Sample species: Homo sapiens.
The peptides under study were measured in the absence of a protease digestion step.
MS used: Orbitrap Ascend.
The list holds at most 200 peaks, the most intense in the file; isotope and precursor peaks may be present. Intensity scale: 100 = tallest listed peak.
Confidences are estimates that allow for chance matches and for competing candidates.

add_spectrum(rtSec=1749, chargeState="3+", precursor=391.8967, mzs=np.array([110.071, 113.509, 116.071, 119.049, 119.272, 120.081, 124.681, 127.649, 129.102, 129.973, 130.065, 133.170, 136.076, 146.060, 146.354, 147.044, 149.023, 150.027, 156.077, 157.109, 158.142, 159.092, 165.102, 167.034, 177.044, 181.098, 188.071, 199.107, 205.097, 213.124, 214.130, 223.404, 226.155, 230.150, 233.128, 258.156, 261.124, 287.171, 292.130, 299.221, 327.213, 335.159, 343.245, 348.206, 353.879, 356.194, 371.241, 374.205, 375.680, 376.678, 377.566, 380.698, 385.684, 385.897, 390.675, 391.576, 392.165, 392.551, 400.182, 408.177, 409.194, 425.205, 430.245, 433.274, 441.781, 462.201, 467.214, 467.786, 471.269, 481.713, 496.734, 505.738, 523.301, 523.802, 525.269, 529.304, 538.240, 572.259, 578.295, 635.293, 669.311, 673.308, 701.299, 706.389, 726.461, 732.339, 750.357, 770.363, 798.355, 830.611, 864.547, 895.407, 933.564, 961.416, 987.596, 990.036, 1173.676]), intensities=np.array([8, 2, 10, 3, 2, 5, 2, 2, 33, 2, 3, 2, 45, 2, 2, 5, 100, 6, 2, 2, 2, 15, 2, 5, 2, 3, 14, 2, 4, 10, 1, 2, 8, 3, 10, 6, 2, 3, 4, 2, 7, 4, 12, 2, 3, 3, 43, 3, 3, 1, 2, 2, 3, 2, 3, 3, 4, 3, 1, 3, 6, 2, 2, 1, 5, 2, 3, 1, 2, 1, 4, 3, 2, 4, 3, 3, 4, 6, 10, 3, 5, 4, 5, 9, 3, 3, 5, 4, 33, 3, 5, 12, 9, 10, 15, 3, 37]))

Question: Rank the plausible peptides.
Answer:
1. RTLPKGTKSW (99%)

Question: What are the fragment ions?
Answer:
- immonium W, 159.092
- y_1+, 205.097
- b_2+, 258.156
- y_2+, 292.130
- a_3+, 343.245
- b_3+, 371.241
- precursor-H2O+++, 385.897
- b_8++, 441.781
- y_5+, 578.295
- y_6+, 706.389
- b_8-H2O+, 864.547
- precursor+, 1173.676